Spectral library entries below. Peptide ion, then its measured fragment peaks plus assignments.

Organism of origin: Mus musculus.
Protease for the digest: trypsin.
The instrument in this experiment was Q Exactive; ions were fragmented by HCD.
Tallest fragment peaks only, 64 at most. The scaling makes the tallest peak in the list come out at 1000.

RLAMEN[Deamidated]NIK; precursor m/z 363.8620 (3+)
84.045(205) E-H2O immonium
84.081(219) K-NH3 immonium
86.097(421) L/I immonium
87.056(75) N immonium
88.040(61)
101.071(19)
102.055(305) E immonium
104.053(874) M immonium
106.049(28)
110.072(50)
112.087(58) R-NH3 immonium
120.058(27)
120.081(146)
127.087(21) b2-NH3++
129.102(218) y1-H2O+
130.050(43)
130.086(127) y1-NH3+
136.076(62)
147.113(235) y1+
157.108(66)
175.119(94)
200.139(55) internal-NI-CO
211.144(17)
225.171(39)
227.066(47) internal-EN[Deamidated]-H2O
228.135(17) internal-NI
230.077(144) internal-N[Deamidated]N
231.124(18)
242.198(93) a2+
245.077(29) internal-EN[Deamidated]
251.150(17)
253.164(21) b2-NH3+
254.161(17)
260.197(96) y2+
261.091(17) internal-ME
262.151(19)
269.208(23)
270.192(273) b2+
288.202(33)
292.140(15)
313.114(16)
313.234(394) a3+
323.218(20) b3-H2O+
338.181(38)
341.110(113) internal-EN[Deamidated]N-H2O
341.229(1000) b3+
347.860(16)
355.712(22)
357.213(29) y3-NH3+
359.119(120) internal-EN[Deamidated]N
359.239(16)
374.240(75) y3+
384.272(58)
391.160(17)
409.172(32)
426.198(38)
444.208(23)
444.273(145) a4+
451.266(16)
472.271(214) b4+
489.267(173) y4+
600.297(136) y5-H2O+
618.309(221) y5+
749.346(25) y6+
Confidence: high, 98%